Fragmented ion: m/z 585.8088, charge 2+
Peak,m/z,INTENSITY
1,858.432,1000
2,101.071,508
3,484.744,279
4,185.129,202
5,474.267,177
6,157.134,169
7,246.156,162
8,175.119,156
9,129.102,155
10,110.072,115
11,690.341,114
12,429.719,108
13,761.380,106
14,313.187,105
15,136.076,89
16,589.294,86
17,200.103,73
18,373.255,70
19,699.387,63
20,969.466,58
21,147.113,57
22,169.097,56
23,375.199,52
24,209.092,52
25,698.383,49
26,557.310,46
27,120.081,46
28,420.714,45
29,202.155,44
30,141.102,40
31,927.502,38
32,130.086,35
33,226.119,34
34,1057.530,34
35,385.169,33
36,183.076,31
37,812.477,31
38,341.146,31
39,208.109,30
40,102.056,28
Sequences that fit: {"IAQPATDVEAR": "confident"}
PTMs: none
Elemental formula: C49H83N15O18
Calculated monoisotopic mass: 1169.6041 Da
Precursor mass error: -0.9 ppm
Backbone bonds with an ion: 10 of 10
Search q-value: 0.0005
Cleavage: one end was not made by the enzyme
Residues the ladder does not order: none
Fragment matches:
101.071  Q immonium
102.056  E immonium
141.102  int(PA-CO)
157.134  a2
169.097  int(PA)
175.119  y1
185.129  b2
200.103  int(AQ)
226.119  int(QP)
246.156  y2
313.187  b3
375.199  y3
385.169  int(PATD)
420.714  y8-H2O(2+)
429.719  y8(2+)
474.267  y4
484.744  y9-H2O(2+)
589.294  y5
690.341  y6
761.380  y7
858.432  y8
969.466  y9-NH3
1057.530  y10

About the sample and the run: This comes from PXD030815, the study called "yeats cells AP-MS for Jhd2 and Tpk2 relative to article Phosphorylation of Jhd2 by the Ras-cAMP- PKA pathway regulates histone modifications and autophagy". Sample from Saccharomyces cerevisiae. The sample: material: affinity-purified protein complexes from cell lysate; medium: YPD rich medium; time: grown to OD600 1.0; extract: anti-FLAG or IgG bead affinity purification, on-bead trypsin digest. The proteins underwent trypsin digestion. Which instrument and fragmentation? Q Exactive HF and HCD.